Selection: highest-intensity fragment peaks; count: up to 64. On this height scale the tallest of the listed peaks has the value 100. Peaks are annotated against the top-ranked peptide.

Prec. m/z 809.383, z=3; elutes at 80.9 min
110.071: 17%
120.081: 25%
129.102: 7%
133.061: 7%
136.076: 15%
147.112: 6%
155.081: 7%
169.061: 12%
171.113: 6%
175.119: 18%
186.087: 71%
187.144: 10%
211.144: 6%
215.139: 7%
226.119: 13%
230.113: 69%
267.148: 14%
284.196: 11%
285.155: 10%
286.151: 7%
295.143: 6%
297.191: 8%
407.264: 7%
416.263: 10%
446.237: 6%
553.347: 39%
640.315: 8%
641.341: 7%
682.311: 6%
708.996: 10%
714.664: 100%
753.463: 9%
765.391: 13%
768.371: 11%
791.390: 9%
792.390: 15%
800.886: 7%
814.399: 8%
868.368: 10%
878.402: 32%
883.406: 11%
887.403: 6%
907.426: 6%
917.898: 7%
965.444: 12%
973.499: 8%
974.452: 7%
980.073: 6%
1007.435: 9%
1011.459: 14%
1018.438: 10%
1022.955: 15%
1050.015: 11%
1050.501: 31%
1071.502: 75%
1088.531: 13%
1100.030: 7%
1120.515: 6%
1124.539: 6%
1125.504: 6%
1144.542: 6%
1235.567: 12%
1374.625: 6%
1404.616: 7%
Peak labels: {"y(1)": 175.119, "y(4)": 446.237, "y(6)": 640.315, "y(7)": 768.371, "y(8)": 883.406, "y(9)": 1011.459, "y(10)": 1124.539, "y(15)++": 868.368, "y(16)++": 917.898, "y(17)++": 974.452, "y(18)++": 1022.955, "y(19)++": 1071.502, "y(19)+++": 714.664, "b(2)": 186.087, "b(3)": 285.155, "y(17)-H2O++": 965.444, "b(2)-NH3": 169.061, "b(3)-H2O": 267.148, "internal-VPPL": 407.264, "immonium H": 110.071}
Proposed peptide: GQVPPLVTTEC(mmts)MIQDQGHSSPR, 0.99
Matched intensity: 45%
Backbone bonds with an ion: 13 of 21
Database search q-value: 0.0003
Order not shown by the fragments: G1-Q2, T8-M12, G17-H18, S19-P21

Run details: The sample originates from Rattus norvegicus. Protease: trypsin. Spectra from Orbitrap Exploris 480, fragmentation method HCD.